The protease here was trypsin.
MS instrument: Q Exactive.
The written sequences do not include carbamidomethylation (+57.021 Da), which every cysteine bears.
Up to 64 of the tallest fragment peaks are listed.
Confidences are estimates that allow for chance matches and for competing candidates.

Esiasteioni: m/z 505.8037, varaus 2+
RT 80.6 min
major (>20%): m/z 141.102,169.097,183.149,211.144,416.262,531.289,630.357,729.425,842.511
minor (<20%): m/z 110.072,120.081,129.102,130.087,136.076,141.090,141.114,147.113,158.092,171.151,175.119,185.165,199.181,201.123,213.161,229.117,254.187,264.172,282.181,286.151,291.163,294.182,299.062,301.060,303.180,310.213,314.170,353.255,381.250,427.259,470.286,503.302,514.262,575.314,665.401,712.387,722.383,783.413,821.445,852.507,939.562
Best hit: APIVVDLQR
How sure: 0.99
Molecular formula: C45H79N13O13
Calculated monoisotopic mass: 1009.5920 Da
Precursor error: +0.8 ppm
Intensity explained: 89%
Bonds covered: 8 of 8
Observed mass: 1009.593 Da
Stretches of unproven order: none
Fragment assignments:
729.425	y6
630.357	y5
842.511	y7
169.097	b2
183.149	int(PI-CO)
141.102	a2
416.262	y3
211.144	int(PI)
531.289	y4
282.181	b3
175.119	y1
310.213	int(PIV)
470.286	y8++
185.165	int(IV-CO)
381.250	b4
286.151	y2-NH3
353.255	a4
939.562	y8
213.161	int(IV)
303.180	y2
314.170	int(VVD)
264.172	b3-H2O
254.187	a3
201.123	int(DL-CO)
514.262	y4-NH3
229.117	int(DL)
158.092	y1-NH3